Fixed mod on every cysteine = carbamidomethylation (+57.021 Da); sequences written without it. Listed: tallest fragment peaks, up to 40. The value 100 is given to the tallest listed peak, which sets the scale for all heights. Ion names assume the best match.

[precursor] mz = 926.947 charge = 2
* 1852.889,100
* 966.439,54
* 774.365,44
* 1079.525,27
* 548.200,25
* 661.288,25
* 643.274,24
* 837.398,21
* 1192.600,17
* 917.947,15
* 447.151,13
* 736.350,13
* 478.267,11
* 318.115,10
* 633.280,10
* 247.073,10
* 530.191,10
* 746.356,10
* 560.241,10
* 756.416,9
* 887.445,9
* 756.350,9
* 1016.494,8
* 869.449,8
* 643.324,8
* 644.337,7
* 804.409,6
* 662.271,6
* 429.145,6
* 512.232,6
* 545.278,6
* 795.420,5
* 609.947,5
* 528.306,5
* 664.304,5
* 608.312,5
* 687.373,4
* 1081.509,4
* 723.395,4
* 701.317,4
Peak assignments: 478.27: y4, 736.35: y6, 837.40: y7, 966.44: y8, 1079.53: y9, 1192.60: y10, 247.07: b2, 447.15: b4, 548.20: b5, 661.29: b6, 774.37: b7, 887.45: b8, 1016.49: b9, 644.34: y11-H2O^2, 429.15: b4-H2O, 530.19: b5-H2O, 643.27: b6-H2O, 756.35: b7-H2O, 869.45: b8-H2O, 917.95: p-H2O^2, 1852.89: p
Best candidate: MDAETLLLETEESMLK 0.99
Modifications: none | Elemental formula: C78H133N17O30S2 | Share of listed intensity explained: 79% | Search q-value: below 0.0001 | Protein: Ribosome-recycling factor (frr, B2UKL9) | Residues: 1-16 | Organism: Akkermansia muciniphila

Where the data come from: The biological source of the sample is Akkermansia muciniphila ATCC BAA-835. Protein cleavage by trypsin. The instrument in this experiment was timsTOF Pro.